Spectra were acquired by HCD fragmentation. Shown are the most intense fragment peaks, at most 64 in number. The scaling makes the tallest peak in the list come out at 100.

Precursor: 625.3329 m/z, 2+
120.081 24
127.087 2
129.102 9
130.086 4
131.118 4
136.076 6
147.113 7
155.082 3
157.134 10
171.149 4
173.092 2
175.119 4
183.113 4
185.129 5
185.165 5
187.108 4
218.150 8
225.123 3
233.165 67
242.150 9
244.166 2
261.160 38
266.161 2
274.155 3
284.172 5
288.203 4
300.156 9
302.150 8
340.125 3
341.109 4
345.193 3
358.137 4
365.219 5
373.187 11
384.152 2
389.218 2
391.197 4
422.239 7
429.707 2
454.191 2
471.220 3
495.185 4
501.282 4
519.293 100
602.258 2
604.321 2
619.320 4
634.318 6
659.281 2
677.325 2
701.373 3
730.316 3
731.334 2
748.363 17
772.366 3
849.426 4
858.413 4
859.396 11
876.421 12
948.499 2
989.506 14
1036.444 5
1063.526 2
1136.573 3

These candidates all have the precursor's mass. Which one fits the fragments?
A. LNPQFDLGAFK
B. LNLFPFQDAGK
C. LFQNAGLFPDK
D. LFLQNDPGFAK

Best fit: D

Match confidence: 99%
Matched peaks: imm F (120.081), internal PG-CO (127.087), y1-H2O (129.102), y1-NH3 (130.086), y1 (147.113), internal PG (155.082), y2 (218.150), a2 (233.165), internal LQ (242.150), b2 (261.160), internal PGF (302.150), internal QND (358.137), y3 (365.219), internal PGFA (373.187), internal NDPG (384.152), internal FLQ (389.218), y4 (422.239), y8-H2O^2 (429.707), internal LQND (471.220), y5 (519.293), y6 (634.318), y7-NH3 (731.334), y7 (748.363), y8-H2O (858.413), y8-NH3 (859.396), y8 (876.421), y9 (989.506), y10 (1136.573)